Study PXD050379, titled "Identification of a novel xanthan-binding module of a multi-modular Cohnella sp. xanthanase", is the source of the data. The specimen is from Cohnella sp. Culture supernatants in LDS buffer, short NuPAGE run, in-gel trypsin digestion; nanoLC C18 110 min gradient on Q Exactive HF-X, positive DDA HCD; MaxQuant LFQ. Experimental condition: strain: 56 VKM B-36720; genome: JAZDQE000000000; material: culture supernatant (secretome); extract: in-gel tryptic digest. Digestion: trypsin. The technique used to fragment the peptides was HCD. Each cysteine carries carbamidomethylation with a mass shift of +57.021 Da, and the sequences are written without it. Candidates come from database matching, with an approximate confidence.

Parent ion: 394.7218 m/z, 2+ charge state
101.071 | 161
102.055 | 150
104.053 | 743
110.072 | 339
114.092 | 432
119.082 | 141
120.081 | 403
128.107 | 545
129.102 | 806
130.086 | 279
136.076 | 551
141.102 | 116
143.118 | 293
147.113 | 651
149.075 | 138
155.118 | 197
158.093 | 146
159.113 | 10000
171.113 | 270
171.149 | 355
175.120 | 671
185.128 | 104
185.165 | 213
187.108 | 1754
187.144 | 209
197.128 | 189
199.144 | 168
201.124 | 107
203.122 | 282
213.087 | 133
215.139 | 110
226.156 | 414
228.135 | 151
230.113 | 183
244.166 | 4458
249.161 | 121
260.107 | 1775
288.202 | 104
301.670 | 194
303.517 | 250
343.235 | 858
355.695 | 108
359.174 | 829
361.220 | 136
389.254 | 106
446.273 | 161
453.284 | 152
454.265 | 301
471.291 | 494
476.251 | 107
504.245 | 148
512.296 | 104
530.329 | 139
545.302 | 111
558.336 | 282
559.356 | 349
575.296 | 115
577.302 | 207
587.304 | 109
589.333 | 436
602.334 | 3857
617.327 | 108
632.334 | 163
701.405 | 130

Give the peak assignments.
101.071 imm(Q), 104.053 imm(M), 129.102 y1-H2O, 130.086 y1-NH3, 147.113 y1, 159.113 a2, 187.108 b2, 197.128 internal-VP, 226.156 y2-H2O, 228.135 internal-QV, 244.166 y2, 260.107 internal-MQ, 301.670 y5^2, 343.235 y3, 359.174 internal-VMQ, 453.284 y4-H2O, 454.265 y4-NH3, 471.291 y4, 602.334 y5, 701.405 y6

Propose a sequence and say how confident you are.
* SVMQVPK: almost certain